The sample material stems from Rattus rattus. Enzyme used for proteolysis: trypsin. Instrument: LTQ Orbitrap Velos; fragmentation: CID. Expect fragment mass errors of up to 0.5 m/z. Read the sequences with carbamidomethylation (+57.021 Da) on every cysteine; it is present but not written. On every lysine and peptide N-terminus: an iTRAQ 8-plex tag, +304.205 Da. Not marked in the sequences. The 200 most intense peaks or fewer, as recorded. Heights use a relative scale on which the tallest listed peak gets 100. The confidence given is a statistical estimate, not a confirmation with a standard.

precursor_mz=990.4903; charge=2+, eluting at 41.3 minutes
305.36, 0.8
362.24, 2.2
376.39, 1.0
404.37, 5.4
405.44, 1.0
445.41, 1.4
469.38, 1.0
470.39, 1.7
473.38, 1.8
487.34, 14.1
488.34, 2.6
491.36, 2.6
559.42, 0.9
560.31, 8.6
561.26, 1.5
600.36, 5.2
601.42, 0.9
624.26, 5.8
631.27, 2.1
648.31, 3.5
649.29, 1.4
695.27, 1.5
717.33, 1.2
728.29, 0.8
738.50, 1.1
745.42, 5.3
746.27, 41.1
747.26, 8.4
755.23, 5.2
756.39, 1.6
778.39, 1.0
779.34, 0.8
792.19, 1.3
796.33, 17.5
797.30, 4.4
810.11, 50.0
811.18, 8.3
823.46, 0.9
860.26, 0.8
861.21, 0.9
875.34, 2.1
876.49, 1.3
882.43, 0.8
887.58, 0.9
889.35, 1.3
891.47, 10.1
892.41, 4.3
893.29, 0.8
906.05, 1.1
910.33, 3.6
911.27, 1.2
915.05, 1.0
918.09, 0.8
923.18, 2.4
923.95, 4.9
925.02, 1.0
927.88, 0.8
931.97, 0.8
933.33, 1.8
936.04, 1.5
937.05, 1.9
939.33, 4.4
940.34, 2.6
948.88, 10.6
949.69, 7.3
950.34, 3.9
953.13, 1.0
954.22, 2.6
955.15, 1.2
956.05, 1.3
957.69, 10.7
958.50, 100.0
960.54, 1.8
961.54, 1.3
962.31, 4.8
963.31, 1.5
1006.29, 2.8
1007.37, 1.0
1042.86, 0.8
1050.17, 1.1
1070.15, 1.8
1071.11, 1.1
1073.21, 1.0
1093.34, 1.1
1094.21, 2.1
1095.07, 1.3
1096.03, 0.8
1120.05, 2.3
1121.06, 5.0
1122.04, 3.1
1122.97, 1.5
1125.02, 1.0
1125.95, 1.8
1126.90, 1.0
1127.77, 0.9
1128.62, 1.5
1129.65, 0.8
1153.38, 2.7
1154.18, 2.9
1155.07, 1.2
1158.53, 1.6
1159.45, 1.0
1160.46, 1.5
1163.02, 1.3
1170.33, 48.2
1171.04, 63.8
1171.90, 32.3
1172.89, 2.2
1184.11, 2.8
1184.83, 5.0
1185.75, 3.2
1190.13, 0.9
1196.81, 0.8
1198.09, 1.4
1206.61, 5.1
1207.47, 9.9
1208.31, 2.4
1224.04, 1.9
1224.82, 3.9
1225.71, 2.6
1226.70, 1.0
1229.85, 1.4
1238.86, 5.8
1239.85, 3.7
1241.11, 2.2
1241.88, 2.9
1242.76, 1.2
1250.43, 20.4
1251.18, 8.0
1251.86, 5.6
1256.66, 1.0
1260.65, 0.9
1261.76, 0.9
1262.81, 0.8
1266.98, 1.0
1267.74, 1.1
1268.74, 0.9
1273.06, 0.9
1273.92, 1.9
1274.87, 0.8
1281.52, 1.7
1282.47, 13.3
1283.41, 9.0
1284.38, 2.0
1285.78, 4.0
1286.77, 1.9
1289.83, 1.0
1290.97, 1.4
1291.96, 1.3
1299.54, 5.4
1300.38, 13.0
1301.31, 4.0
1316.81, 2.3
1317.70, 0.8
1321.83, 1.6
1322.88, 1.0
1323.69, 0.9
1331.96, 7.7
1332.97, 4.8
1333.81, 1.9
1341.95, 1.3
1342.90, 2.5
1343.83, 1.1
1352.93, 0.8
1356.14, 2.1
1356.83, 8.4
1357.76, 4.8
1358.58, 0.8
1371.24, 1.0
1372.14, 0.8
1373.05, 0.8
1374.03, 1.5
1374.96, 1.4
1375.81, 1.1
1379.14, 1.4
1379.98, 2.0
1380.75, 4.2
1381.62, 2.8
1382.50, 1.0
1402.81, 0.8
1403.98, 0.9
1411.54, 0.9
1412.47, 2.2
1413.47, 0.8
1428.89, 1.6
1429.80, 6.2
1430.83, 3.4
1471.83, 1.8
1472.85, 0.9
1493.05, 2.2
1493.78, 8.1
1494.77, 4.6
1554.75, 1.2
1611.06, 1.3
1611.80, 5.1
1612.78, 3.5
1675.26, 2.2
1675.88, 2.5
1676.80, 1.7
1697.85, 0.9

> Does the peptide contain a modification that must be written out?
Yes, record oxidation on M2.

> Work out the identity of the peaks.
y10 = 1171.04 | y14^2+ = 810.11 | y10 M+1 = 1171.90 | y7 = 796.33 | y4 = 487.34 | y12 = 1356.83 | b11 = 1493.78 | b3 = 624.26 | y5 = 600.36 | y12 M+1 = 1357.76 | b11 M+1 = 1494.77 | y7 M+1 = 797.30 | b10 = 1380.75 | y11 = 1285.78 | b10 M+1 = 1381.62 | y4 M+1 = 488.34 | b2-18 = 491.36 | b1 = 362.24 | y11 M+1 = 1286.77 | y5 M+1 = 601.42

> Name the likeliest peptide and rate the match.
GM(ox)DADPYNPVLPTNR
Estimated probability: 0.99
Also possible: none